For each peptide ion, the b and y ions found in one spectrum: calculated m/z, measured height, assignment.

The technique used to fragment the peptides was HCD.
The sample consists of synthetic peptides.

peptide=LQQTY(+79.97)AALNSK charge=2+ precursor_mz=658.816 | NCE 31
1075.48  140 "y(9)"
947.42  770 "y(8)"
856.36  40 "b(7)"
846.38  390 "y(7)"
785.32  10 "b(6)"
714.29  40 "b(5)"
603.35  410 "y(6)"
602.27  70 "y(10)++"
538.24  140 "y(9)++"
532.31  340 "y(5)"
474.22  140 "y(8)++"
471.26  30 "b(4)"
461.27  390 "y(4)"
370.21  160 "b(3)"
348.19  570 "y(3)"
242.15  1000 "b(2)"
234.14  300 "y(2)"
147.11  100 "y(1)"

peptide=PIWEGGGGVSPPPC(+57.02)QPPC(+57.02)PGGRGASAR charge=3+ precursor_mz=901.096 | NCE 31
1302.61  30 "y(26)++"
1246.07  400 "y(25)++"
1182.58  30 "y(12)"
1153.03  410 "y(24)++"
1088.51  780 "y(23)++"
1060.00  250 "y(22)++"
1031.49  150 "y(21)++"
1002.98  160 "y(20)++"
974.47  110 "y(19)++"
940.45  100 "b(10)"
924.93  730 "y(18)++"
881.42  1000 "y(17)++"
853.42  80 "b(9)"
832.89  230 "y(16)++"
828.44  10 "y(9)"
784.36  100 "y(15)++"
754.35  60 "b(8)"
697.33  20 "b(7)"
655.82  30 "y(13)++"
640.31  30 "b(6)"
591.79  280 "y(12)++"
583.29  70 "b(5)"
543.27  20 "y(11)++"
526.27  220 "b(4)"
461.25  30 "y(5)"
414.73  50 "y(9)++"
397.22  190 "b(3)"
211.14  350 "b(2)"
175.12  50 "y(1)"

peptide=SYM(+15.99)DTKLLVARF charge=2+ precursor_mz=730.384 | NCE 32
1209.67  80 "y(10)"
1067.54  50 "b(9)"
1062.63  500 "y(9)"
968.48  70 "b(8)"
947.60  510 "y(8)"
855.39  60 "b(7)"
846.56  540 "y(7)"
718.46  1000 "y(6)"
686.87  160 "y(11)++"
647.84  110 "b(11)++"
614.21  90 "b(5)"
605.38  710 "y(5)"
531.82  100 "y(9)++"
513.16  120 "b(4)"
492.29  370 "y(4)"
474.31  150 "y(8)++"
423.78  60 "y(7)++"
398.14  90 "b(3)"
393.22  300 "y(3)"
322.19  90 "y(2)"
251.10  270 "b(2)"
166.09  90 "y(1)"

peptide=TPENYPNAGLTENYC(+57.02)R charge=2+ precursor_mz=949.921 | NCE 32
1571.69  20 "y(13)"
1457.65  110 "y(12)"
1294.58  1000 "y(11)"
1197.53  100 "y(10)"
1083.49  100 "y(9)"
1012.45  230 "y(8)"
955.43  50 "y(7)"
899.40  30 "y(15)++"
842.35  160 "y(6)"
741.30  70 "y(5)"
729.33  20 "y(12)++"
647.80  70 "y(11)++"
612.26  120 "y(4)"
605.26  210 "b(5)"
498.21  60 "y(3)"
442.19  290 "b(4)"
335.15  60 "y(2)"
328.15  90 "b(3)"
199.11  130 "b(2)"
175.12  50 "y(1)"

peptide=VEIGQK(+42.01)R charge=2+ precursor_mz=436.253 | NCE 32
772.43  210 "y(6)"
643.39  1000 "y(5)"
530.30  780 "y(4)"
473.28  80 "y(3)"
345.22  70 "y(2)"
342.20  20 "b(3)"
322.20  160 "y(5)++"
265.66  30 "y(4)++"
229.12  540 "b(2)"
175.12  100 "y(1)"

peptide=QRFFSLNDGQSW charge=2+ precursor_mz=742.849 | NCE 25
1280.60  230 "b(11)"
1200.53  30 "y(10)"
1193.57  830 "b(10)"
1065.51  180 "b(9)"
1053.46  10 "y(9)"
1008.49  290 "b(8)"
906.40  60 "y(8)"
893.46  260 "b(7)"
819.36  40 "y(7)"
779.42  320 "b(6)"
706.28  100 "y(6)"
666.34  120 "b(5)"
640.80  420 "b(11)++"
597.29  220 "b(10)++"
592.24  50 "y(5)"
579.30  260 "b(4)"
533.26  110 "b(9)++"
504.75  50 "b(8)++"
477.21  30 "y(4)"
432.24  60 "b(3)"
420.19  30 "y(3)"
292.13  1000 "y(2)"
285.17  90 "b(2)"
205.10  360 "y(1)"